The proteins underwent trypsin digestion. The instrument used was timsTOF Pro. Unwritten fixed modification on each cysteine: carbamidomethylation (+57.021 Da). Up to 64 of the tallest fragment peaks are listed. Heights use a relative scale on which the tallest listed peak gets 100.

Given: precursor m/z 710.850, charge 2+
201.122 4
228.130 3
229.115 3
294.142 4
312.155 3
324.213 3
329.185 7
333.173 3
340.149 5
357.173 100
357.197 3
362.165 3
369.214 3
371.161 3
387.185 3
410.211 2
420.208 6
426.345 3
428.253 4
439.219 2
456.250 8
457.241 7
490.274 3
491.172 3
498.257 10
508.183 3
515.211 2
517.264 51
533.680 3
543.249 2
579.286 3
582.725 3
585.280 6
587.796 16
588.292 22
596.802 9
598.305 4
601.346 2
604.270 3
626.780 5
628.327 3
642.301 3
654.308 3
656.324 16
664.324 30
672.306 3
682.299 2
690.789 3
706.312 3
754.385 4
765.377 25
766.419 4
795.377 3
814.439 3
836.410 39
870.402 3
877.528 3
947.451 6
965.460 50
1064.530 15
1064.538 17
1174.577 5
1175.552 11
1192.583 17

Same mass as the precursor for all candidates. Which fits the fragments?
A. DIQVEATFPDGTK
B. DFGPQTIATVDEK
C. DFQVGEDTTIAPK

A, which is DIQVEATFPDGTK. Ion matches (b and y): 14 for A, 0 for B and 0 for C.

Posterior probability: 99%
Assignments: 357.173 (b3), 517.264 (y5), 965.460 (y9), 836.410 (y8), 664.324 (y6), 765.377 (y7), 588.292 (y11-17^2+), 1192.583 (y11), 656.324 (b6), 587.796 (y11-18^2+), 1064.530 (y10), 1175.552 (y11-17), 596.802 (y11^2+), 456.250 (b4), 329.185 (a3), 585.280 (b5), 420.208 (y4), 947.451 (y9-18), 1174.577 (y11-18), 340.149 (b3-17), 201.122 (a2), 428.253 (a4), 229.115 (b2), 628.327 (a6), 439.219 (b4-17)